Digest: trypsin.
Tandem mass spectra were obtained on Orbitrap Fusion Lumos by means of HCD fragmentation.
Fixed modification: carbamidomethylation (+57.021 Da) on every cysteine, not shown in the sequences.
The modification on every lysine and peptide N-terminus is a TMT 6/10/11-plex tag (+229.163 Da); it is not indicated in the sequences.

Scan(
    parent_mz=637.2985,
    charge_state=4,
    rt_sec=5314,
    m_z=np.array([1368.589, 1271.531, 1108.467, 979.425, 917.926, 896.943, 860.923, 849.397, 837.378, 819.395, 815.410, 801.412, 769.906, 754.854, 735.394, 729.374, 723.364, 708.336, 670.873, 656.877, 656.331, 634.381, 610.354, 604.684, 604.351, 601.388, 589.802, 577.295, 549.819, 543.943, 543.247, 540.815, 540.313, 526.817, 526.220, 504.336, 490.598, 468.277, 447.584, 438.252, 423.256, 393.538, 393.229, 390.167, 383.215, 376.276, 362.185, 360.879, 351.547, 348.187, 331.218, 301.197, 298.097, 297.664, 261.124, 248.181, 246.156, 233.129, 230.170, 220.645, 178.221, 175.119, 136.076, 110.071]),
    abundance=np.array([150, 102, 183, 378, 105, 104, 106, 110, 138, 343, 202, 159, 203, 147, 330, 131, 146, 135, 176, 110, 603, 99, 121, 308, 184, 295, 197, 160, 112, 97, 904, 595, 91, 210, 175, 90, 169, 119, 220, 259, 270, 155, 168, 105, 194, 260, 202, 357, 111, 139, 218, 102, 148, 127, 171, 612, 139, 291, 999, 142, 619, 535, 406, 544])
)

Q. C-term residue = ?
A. Arginine [R].

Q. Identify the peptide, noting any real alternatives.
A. THS[Phospho]GEKPYECYICHAR - 0.99

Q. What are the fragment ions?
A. 110.071 imm(H), 136.076 imm(Y), 175.119 y1, 230.170 whole tag, 233.129 internal PY-CO, 246.156 y2, 261.124 internal PY, 297.664 b4-H3PO4(2+), 298.097 internal CH, 331.218 b1, 362.185 b5-H3PO4(2+), 383.215 y3, 390.167 internal PYE, 393.538 b6(3+), 468.277 b2, 526.220 y4-NH3, 540.815 b6-H3PO4(2+), 543.247 y4, 589.802 b6(2+), 656.331 y5, 670.873 b8-H3PO4(2+), 723.364 b5-H3PO4, 735.394 b9-H3PO4(2+), 815.410 b10-H3PO4(2+), 819.395 y6, 849.397 prec(3+), 896.943 b11-H3PO4(2+), 979.425 y7, 1108.467 y8, 1271.531 y9, 1368.589 y10